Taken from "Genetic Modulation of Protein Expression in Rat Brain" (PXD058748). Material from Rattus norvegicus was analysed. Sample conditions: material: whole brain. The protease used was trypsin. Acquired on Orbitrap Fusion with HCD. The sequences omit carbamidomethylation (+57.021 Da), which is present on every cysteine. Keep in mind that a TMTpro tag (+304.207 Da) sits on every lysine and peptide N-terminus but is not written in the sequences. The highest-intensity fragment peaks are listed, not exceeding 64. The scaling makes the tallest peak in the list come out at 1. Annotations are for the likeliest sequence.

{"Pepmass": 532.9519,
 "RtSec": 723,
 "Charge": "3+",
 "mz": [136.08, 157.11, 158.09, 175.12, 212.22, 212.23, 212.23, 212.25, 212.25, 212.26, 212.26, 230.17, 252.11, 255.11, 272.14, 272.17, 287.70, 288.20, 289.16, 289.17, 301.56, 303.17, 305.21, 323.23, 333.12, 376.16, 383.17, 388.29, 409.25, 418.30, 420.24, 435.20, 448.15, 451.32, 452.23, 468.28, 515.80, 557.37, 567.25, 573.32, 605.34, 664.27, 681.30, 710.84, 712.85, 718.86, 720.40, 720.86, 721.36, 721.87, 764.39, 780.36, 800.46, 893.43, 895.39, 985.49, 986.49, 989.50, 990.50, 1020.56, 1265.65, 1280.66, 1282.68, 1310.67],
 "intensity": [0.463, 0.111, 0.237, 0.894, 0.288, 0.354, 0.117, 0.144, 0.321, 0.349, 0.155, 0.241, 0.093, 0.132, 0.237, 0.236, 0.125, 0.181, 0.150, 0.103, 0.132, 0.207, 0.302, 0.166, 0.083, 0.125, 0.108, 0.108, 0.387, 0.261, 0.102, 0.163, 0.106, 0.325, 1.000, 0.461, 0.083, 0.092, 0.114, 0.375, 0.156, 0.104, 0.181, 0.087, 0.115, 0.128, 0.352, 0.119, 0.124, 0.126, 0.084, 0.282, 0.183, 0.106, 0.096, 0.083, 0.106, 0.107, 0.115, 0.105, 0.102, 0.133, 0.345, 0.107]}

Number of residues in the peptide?
10 amino acid residues.

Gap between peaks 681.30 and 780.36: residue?
Observed 99.06, residue mass 99.07, matched to valine (V).

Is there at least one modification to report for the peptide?
No modifications to list.

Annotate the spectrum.
175.12 -> y1, 289.16 -> y2, 452.23 -> y3, 567.25 -> y4, 681.30 -> y5, 780.36 -> y6, 895.39 -> y7, 418.30 -> b1, 287.70 -> b2²⁺, 409.25 -> b4²⁺, 515.80 -> b6²⁺, 573.32 -> b7²⁺, 157.11 -> y1-H2O, 158.09 -> y1-NH3, 272.14 -> y2-NH3, 435.20 -> y3-NH3, 664.27 -> y5-NH3, 557.37 -> b2-NH3, 800.46 -> b4-NH3, 136.08 -> immonium Y, 305.21 -> intact tag

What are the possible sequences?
{"LRQDVNDYNR": "99%"}

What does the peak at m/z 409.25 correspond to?
Assignment for m/z 409.25: b4²⁺, i.e. the first 4 residues (LRQD), charge 2+.

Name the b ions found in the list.
b1, b2, b4, b6 and b7.

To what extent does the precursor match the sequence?
The calculated m/z is 532.9520, so the error is -0.1 ppm.